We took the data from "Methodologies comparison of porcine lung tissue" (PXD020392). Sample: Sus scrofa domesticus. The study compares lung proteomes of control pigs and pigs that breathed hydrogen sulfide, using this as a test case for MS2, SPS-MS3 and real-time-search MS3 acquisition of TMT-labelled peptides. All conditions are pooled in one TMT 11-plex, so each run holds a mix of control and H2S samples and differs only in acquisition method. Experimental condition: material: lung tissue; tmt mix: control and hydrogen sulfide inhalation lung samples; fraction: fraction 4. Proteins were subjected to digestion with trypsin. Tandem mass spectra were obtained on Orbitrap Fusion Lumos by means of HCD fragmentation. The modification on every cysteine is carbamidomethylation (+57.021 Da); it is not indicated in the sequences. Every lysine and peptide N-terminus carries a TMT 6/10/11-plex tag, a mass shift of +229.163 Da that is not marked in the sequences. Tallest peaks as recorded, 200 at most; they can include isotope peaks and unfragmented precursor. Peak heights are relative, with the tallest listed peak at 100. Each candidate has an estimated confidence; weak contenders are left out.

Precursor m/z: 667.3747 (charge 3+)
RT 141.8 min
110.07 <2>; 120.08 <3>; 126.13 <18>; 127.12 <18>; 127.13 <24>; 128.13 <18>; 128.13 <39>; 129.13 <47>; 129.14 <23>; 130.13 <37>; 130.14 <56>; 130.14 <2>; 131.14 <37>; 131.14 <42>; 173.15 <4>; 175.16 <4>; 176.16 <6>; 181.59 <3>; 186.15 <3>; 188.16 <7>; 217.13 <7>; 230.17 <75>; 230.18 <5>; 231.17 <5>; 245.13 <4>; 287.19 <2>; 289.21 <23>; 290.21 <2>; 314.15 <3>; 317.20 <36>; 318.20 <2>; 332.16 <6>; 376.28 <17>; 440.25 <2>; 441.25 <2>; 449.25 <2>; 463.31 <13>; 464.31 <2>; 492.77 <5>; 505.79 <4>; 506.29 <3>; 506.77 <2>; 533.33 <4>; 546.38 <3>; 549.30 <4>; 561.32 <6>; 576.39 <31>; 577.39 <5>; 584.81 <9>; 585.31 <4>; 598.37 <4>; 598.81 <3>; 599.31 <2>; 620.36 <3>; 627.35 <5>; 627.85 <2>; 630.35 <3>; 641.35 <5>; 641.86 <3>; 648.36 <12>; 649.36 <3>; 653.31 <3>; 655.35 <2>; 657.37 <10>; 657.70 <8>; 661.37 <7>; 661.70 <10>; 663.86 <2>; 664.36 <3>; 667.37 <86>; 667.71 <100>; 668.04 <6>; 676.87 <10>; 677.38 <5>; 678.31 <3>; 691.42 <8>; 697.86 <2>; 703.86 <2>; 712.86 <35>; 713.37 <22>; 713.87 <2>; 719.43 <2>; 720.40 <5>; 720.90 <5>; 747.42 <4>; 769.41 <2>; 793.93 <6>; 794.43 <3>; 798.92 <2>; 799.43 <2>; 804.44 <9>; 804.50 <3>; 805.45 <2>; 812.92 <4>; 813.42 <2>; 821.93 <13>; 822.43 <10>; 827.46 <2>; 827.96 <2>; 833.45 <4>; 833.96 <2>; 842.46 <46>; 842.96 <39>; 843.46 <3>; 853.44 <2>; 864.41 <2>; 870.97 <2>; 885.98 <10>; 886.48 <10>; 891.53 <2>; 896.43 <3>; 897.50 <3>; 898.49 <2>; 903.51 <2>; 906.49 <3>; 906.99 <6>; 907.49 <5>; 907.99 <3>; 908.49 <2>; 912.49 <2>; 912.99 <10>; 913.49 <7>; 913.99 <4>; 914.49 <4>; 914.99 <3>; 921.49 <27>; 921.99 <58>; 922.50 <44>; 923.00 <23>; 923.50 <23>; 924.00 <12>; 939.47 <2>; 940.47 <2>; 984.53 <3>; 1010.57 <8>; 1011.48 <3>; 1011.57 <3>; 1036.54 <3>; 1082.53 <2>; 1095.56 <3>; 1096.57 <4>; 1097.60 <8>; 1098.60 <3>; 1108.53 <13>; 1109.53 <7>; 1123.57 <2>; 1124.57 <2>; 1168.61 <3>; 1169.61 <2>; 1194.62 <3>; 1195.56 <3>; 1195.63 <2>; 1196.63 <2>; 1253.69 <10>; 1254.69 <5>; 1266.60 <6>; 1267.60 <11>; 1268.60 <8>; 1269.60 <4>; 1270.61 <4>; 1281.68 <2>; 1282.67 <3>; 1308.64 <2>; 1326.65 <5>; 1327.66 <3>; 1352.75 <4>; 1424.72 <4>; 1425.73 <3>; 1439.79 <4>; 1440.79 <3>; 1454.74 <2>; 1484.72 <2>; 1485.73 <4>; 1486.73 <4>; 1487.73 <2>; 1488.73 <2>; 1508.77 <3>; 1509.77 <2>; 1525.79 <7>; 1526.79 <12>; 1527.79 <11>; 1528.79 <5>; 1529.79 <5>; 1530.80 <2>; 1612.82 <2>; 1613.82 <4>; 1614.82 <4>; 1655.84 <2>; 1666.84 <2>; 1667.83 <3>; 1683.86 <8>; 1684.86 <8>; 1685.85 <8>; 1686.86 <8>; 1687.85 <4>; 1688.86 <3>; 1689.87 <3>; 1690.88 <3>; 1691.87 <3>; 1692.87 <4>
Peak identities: no assignments
Shortlist: no confident match
Neutral mass: 1999.102 Da